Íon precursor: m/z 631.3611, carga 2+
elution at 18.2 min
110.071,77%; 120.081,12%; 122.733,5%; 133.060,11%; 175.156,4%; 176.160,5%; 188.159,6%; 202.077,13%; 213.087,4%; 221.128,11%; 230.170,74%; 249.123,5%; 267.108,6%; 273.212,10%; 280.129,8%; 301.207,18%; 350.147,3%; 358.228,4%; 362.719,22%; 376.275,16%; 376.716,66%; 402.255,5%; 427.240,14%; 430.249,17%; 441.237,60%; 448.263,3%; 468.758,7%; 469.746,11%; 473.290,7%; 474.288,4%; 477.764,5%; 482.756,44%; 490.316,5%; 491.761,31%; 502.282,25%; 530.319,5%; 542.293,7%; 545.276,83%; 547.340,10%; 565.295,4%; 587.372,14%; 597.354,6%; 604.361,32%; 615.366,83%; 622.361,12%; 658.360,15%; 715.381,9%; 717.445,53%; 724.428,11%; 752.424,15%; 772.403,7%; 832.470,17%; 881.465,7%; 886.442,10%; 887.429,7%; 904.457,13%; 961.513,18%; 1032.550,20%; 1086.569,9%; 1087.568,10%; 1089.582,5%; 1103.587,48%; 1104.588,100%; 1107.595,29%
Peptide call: [TMT6plex]-AEDLGGNK[TMT6plex] (99%)
Molecular formula: C48[13C]8H94N12[15N]2O18
Monoisotopic mass: 1260.7080 Da
Precursor mass error: -0.2 ppm
Matched intensity: 33%
Bonds covered: 7 of 7
Order not shown by the fragments: none
Marked peaks: 376.275: y1; 490.316: y2; 547.340: y3; 604.361: y4; 717.445: y5; 832.470: y6; 961.513: y7; 301.207: b1; 430.249: b2; 545.276: b3; 658.360: b4; 715.381: b5; 772.403: b6; 886.442: b7; 473.290: y2-NH3; 273.212: a1; 402.255: a2; 622.361: p-H2O++; 230.170: whole tag

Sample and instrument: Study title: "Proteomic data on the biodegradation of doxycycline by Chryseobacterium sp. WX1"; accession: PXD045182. organism=Chryseobacterium sp. P567. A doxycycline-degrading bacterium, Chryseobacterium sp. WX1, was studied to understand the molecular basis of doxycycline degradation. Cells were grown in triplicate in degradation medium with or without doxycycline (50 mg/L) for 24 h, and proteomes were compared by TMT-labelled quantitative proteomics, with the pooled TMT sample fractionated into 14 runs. Conditions of this sample: strain: WX1; material: cells; time: 24 h; medium: doxycycline degradation medium. Proteins were proteolysed with trypsin. Mass spectrometer Orbitrap Exploris 480, fragmentation HCD.